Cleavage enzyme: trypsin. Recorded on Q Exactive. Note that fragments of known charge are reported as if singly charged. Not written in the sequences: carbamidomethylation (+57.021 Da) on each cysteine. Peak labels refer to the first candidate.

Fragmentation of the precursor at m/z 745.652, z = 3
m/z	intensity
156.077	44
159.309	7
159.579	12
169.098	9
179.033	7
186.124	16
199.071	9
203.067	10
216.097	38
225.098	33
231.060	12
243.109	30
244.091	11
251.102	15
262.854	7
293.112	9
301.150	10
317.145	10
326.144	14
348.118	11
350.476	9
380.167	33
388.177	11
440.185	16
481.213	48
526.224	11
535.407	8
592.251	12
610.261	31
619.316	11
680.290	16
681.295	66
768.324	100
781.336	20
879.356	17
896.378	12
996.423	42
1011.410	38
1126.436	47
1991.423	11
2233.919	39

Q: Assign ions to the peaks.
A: 156.077 [y1 +H] | 243.109 [y2 +S] | 380.167 [y3 +H] | 481.213 [y4 +T] | 610.261 [y5 +E] | 681.295 [y6 +A] | 768.324 [y7 +S] | 896.378 [y8 +Q] | 1011.410 [y9 +D] | 1126.436 [y10 +D] | 186.124 [b2 +GK] | 301.150 [b3 +D] | 388.177 [b4 +S] | 680.290 [b6 +YE] | 781.336 [b7 +T] | 996.423 [b9 +SQ] | 225.098 [y2-H2O] | 592.251 [y5-H2O] | 879.356 [y8-NH3] | 440.185 [y8-NH3++] | 169.098 [b2-NH3] | 203.067 [int(DS)] | 216.097 [int(SQ)] | 231.060 [int(DD)] | 244.091 [int(DQ)] | 251.102 [int(SY)] | 293.112 [int(YE)] | 317.145 [int(TSQ)] | 326.144 [int(THS)]

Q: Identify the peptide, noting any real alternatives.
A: GKDSYETSQLDDQSAETHSH
Estimated confidence: confident

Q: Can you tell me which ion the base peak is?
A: The peak at m/z 768.324 is y7: the last 7 residues (SAETHSH), charge 1+.

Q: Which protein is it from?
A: Osteopontin (SPP1, P10451), residues 221 to 240.

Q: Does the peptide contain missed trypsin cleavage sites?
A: 1 missed: after K2.

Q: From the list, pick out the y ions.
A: y1, y2, y3, y4, y5, y6, y7, y8, y9 and y10.